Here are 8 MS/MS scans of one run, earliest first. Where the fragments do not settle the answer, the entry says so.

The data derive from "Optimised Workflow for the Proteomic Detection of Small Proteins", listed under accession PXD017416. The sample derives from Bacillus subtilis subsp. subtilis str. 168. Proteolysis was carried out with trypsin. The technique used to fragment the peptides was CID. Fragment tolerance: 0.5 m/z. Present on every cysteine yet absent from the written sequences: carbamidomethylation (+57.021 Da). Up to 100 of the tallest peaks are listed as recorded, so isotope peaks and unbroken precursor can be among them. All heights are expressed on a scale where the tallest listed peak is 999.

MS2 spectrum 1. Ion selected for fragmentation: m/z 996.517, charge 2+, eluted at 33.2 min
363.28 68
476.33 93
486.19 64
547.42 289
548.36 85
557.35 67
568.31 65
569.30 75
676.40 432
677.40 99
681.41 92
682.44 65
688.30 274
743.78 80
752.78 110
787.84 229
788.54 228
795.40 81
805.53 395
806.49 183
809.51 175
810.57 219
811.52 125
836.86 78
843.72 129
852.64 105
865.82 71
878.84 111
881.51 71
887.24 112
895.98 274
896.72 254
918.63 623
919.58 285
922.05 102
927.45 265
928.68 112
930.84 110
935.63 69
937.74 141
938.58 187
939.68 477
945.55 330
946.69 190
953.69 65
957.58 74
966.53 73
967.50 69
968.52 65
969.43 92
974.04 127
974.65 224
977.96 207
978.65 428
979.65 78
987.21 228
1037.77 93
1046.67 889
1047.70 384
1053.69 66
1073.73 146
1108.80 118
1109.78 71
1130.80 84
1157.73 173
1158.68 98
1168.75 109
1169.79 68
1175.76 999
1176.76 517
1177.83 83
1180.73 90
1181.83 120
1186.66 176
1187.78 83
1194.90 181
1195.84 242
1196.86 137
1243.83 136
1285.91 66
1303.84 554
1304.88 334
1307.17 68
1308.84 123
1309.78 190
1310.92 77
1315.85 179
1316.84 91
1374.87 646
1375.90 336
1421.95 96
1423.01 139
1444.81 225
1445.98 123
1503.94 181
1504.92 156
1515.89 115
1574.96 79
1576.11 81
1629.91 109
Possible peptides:
  ISSEAEAKEKLEEALTSR selected as M+1 (almost certain, 99%)
PTMs: none | Explained intensity: 61% | Protein's organism: Bacillus subtilis
Marked peaks: 363.28 y3, 476.33 y4, 547.42 y5, 676.40 y6, 805.53 y7, 918.63 y8, 1046.67 y9, 1175.76 y10, 1303.84 y11, 1374.87 y12, 1503.94 y13, 752.78 y13(2+), 1574.96 y14, 852.64 y15(2+), 939.68 y17(2+), 945.55 b9, 1073.73 b10, 1186.66 b11, 1315.85 b12, 1444.81 b13, 1515.89 b14, 1157.73 y10-18, 1285.91 y11-18, 927.45 b9-18, 1168.75 b11-18, 688.30 b7 or y12(2+), 987.21 precursor-18(2+), 548.36 y5+i, 677.40 y6+i, 806.49 y7+i, 919.58 y8+i, 946.69 b9+i, 1047.70 y9+i, 1158.68 y10-18+i, 1176.76 y10+i, 1187.78 b11+i, 1304.88 y11+i, 1316.84 b12+i, 1375.90 y12+i, 1445.98 b13+i, 1504.92 y13+i, 1576.11 y14+i

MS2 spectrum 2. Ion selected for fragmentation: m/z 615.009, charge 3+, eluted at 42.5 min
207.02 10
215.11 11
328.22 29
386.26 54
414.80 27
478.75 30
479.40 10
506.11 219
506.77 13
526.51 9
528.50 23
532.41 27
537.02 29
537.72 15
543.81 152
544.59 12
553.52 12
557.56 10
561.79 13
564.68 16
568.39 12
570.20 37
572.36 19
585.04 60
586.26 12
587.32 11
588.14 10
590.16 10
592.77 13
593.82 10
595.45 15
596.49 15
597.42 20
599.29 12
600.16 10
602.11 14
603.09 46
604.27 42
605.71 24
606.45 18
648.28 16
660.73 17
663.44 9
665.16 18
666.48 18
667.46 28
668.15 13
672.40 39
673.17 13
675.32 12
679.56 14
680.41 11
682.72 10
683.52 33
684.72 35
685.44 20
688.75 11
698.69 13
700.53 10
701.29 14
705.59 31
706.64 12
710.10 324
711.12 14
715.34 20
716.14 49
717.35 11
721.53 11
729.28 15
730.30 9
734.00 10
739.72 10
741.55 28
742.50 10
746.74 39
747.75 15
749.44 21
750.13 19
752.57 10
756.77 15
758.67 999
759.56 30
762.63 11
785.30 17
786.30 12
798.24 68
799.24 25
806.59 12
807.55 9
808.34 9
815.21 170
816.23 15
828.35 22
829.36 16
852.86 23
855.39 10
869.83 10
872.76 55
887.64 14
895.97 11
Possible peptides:
  VDIPSYLVKPGQ[Deamidated]TIGVR (highly likely, 85%)
PTMs: deamidation on Q12 | Explained intensity: 56% | Protein's organism: Bacillus subtilis
Marked peaks: 828.35 y8, 414.80 y8(2+), 478.75 y9(2+), 585.04 y11(2+), 710.10 y13(2+), 758.67 y14(2+), 506.11 y14(3+), 815.21 y15(2+), 543.81 y15(3+), 872.76 y16(2+), 328.22 b3

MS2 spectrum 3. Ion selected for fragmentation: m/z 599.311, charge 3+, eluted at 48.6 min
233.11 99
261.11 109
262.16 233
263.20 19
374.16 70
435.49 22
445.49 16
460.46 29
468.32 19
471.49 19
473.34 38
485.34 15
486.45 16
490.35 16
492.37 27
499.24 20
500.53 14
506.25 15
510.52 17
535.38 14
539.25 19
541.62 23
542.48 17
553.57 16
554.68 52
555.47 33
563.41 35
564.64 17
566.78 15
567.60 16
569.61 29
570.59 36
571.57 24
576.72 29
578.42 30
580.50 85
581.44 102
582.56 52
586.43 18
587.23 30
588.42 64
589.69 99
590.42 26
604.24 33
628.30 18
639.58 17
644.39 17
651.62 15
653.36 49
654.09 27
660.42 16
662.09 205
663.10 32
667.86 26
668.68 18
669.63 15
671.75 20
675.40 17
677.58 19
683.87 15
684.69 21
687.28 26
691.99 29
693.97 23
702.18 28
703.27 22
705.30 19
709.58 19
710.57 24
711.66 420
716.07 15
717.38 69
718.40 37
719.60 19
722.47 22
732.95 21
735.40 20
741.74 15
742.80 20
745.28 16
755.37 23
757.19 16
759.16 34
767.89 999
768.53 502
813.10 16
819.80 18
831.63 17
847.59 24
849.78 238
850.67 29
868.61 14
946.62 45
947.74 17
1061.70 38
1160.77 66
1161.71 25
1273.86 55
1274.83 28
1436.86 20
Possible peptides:
  PYIVDVYAREVLDSR selected as M+1 (almost certain, 99%)
PTMs: none | Explained intensity: 46% | Protein's organism: Bacillus subtilis
Marked peaks: 262.16 y2, 662.09 y11(2+), 711.66 y12(2+), 849.78 y14(2+), 261.11 b2, 374.16 b3, 588.42 b5, 687.28 b6, 233.11 a2, 767.89 y13(2+) or b13(2+)

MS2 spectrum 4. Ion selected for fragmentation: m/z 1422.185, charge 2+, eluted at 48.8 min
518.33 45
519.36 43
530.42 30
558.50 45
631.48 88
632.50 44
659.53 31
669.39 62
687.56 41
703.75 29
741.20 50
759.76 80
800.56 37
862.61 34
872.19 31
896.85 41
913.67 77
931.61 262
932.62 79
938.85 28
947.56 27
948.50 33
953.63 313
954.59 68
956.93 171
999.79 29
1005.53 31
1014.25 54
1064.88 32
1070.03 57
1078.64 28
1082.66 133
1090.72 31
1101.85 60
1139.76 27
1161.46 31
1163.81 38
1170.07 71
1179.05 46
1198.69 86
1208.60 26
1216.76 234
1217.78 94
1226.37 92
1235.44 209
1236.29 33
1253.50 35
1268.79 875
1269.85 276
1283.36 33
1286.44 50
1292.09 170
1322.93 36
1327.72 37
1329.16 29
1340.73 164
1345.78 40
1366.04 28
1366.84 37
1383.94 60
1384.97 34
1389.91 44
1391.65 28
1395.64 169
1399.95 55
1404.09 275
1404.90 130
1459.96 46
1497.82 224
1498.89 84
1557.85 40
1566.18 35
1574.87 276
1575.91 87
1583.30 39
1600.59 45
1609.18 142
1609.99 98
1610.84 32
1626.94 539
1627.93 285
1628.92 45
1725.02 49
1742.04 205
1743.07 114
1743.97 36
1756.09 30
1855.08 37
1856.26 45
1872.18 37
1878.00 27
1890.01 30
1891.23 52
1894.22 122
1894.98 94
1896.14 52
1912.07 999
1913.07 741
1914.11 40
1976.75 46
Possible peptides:
  YPIISIEDGLDEN[Deamidated]DWEGHKLLTER (highly likely, 85%)
PTMs: deamidation on N13 | Explained intensity: 42% | Protein's organism: Bacillus subtilis
Marked peaks: 518.33 y4, 631.48 y5, 759.76 y6, 953.63 y8, 1082.66 y9, 1268.79 y10, 1383.94 y11, 1498.89 y12, 1627.93 y13, 1913.07 y16, 1340.73 y23(2+), 687.56 b6, 931.61 b8, 1101.85 b10, 1216.76 b11, 1345.78 b12, 1366.84 y11-17, 913.67 b8-18, 1198.69 b11-18, 1327.72 b12-18, 1557.85 b14-18, 659.53 a6, 632.50 y5+i, 932.62 b8+i, 954.59 y8+i, 1217.78 b11+i, 1269.85 y10+i, 1384.97 y11+i, 1628.92 y13+i, 1914.11 y16+i

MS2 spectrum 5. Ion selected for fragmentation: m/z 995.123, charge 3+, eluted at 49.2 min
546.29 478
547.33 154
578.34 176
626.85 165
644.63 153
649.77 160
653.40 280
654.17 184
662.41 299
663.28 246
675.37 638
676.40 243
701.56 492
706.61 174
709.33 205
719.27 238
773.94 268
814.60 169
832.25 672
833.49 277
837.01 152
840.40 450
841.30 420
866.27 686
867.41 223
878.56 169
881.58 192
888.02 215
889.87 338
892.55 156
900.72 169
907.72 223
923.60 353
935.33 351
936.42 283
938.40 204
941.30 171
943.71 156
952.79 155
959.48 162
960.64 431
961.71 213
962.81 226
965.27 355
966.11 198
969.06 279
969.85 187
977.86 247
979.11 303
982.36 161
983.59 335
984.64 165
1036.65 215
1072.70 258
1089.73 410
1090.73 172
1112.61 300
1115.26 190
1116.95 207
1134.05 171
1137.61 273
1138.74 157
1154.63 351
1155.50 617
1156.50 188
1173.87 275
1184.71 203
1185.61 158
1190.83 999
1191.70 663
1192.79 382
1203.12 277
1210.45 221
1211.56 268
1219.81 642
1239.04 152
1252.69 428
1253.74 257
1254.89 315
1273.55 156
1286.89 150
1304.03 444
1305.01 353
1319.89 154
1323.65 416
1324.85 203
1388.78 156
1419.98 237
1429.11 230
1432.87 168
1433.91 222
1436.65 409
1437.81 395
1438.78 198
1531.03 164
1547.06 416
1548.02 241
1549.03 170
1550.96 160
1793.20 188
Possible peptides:
  CRNDEPYTTDAINEITEQMNQLAKK selected as M+1 (highly likely, 95%)
PTMs: only the fixed ones | Explained intensity: 49% | Protein's organism: Bacillus subtilis
Marked peaks: 701.56 y6, 960.64 y8, 1089.73 y9, 1190.83 y10, 1304.03 y11, 1432.87 y12, 1547.06 y13, 773.94 y13(2+), 866.27 y15(2+), 923.60 y16(2+), 1154.63 y20(2+), 889.87 y23(3+), 546.29 b4, 675.37 b5, 935.33 b7, 1036.65 b8, 1137.61 b9, 1252.69 b10, 626.85 b10(2+), 1323.65 b11, 662.41 b11(2+), 1436.65 b12, 719.27 b12(2+), 1550.96 b13, 840.40 b14(2+), 814.60 y7-18, 943.71 y8-17, 1072.70 y9-17, 1286.89 y11-17, 547.33 b4+i, 676.40 b5+i, 961.71 y8+i, 1090.73 y9+i, 1138.74 b9+i, 1191.70 y10+i, 1253.74 b10+i, 1305.01 y11+i, 1324.85 b11+i, 1437.81 b12+i, 1548.02 y13+i

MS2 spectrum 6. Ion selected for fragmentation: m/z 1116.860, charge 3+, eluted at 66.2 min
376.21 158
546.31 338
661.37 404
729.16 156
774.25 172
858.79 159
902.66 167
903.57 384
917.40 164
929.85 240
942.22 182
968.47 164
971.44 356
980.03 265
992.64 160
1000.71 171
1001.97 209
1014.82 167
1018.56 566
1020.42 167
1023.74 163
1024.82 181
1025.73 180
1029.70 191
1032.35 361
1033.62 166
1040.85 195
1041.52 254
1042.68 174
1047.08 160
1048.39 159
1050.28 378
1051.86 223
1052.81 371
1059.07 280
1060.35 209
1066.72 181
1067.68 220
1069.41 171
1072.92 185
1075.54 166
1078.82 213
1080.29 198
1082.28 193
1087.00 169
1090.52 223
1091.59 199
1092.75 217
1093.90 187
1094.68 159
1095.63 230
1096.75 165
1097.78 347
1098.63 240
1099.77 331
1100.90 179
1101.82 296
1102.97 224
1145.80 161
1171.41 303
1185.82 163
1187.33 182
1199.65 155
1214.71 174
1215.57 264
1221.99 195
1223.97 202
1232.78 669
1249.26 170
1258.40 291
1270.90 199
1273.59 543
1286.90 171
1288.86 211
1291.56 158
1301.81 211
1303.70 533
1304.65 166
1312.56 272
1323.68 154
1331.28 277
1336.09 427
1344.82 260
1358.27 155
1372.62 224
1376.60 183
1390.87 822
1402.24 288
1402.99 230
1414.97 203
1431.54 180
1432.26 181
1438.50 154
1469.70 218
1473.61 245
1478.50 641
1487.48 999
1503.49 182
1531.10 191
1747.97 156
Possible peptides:
  NTGTQDKATDLQSIQDEISALTDEIDGISNR (almost certain, 99%)
PTMs: none | Explained intensity: 38% | Protein's organism: Bacillus subtilis | Termini: one end was not made by the enzyme
Marked peaks: 376.21 y3, 546.31 y5, 661.37 y6, 903.57 y8, 1018.56 y9, 1232.78 y11, 1303.70 y12, 1390.87 y13, 1747.97 y16, 917.40 b9, 1032.35 b10, 1273.59 b12, 1473.61 b14, 980.03 b18(2+), 1023.74 b19(2+), 1059.07 b20(2+), 1223.97 b23(2+), 1344.82 b25(2+), 1402.24 b26(2+), 1487.48 b28(2+), 1531.10 b29(2+), 1050.28 b20-18(2+), 1478.50 b28-18(2+), 1214.71 y11-18 or b23-18(2+), 1304.65 y12+i

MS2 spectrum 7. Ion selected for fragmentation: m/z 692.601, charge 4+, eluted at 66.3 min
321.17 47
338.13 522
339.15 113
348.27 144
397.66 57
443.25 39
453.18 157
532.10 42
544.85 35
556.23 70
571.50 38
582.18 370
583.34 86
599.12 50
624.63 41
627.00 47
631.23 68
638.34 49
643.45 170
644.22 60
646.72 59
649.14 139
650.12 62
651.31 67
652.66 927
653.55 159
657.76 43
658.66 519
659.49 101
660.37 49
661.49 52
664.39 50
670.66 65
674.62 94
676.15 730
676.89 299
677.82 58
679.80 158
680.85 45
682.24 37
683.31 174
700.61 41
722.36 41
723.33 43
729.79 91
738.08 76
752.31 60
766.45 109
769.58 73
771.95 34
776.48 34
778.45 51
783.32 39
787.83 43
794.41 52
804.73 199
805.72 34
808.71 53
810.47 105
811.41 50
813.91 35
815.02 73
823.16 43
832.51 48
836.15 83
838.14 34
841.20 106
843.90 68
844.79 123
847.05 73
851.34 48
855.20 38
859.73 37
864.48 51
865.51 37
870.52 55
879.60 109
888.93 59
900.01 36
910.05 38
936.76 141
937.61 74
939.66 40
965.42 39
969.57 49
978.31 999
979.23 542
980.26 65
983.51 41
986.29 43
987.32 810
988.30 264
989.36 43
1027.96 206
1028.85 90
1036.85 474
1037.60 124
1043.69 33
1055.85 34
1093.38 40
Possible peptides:
  DLDVLVKEMCEKLLANTVIEDYR selected as M+1 (about even, 50%)
  DLDVLVKEMCEKLLAN[Deamidated]TVIEDYR (about even, 45%)
Protein's organism: Bacillus subtilis
Marked peaks (best match): 338.13 y2, 453.18 y3, 582.18 y4, 348.27 y5(2+), 794.41 y6, 443.25 b4, 556.23 b5, 783.32 b7, 879.60 b15(2+), 936.76 b16(2+), 987.32 b17(2+), 658.66 b17(3+), 1036.85 b18(2+), 810.47 b21(3+), 583.34 y4+i

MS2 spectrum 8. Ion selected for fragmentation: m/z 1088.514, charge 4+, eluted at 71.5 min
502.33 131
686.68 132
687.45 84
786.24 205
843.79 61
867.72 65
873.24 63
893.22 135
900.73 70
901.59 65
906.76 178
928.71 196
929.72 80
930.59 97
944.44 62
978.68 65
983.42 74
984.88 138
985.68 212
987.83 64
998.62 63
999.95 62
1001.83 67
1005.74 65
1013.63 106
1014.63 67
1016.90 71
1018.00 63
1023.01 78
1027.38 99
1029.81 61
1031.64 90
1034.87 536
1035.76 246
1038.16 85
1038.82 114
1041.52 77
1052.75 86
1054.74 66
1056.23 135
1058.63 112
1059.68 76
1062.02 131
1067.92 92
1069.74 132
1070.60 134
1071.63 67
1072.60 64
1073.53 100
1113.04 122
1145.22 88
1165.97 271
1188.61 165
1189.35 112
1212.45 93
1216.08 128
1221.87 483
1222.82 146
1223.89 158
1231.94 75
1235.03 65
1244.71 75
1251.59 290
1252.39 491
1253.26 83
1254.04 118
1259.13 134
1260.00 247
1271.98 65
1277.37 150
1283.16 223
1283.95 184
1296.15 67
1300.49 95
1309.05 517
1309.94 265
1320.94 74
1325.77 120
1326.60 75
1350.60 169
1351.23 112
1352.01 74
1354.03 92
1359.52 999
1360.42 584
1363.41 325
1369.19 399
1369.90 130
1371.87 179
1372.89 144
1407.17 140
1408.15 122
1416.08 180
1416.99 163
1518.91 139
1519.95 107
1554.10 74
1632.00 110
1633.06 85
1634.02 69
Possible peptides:
  MIEEAIVNLTEEFITN[Deamidated]GDYVVLAVDSHDEGDQYHPETR selected as M+1 (more likely than not, 70%)
  MIEEAIVNLTEEFITNGDYVVLAVDSHDEGDQ[Deamidated]YHPETR selected as M+1 (less likely, 15%)
Marked peaks (best match): 502.33 y4, 930.59 y7, 1034.87 y18(2+), 1165.97 y20(2+), 1251.59 y22(2+), 1309.05 y23(2+), 873.24 y23(3+), 1359.52 y24(2+), 1416.08 y25(2+), 1554.10 y27(2+), 1221.87 y32(3+), 1013.63 b9, 1027.38 y8-18, 786.24 b7 or y13(2+), 1407.17 y37(3+) or y25-18(2+), 1014.63 b9+i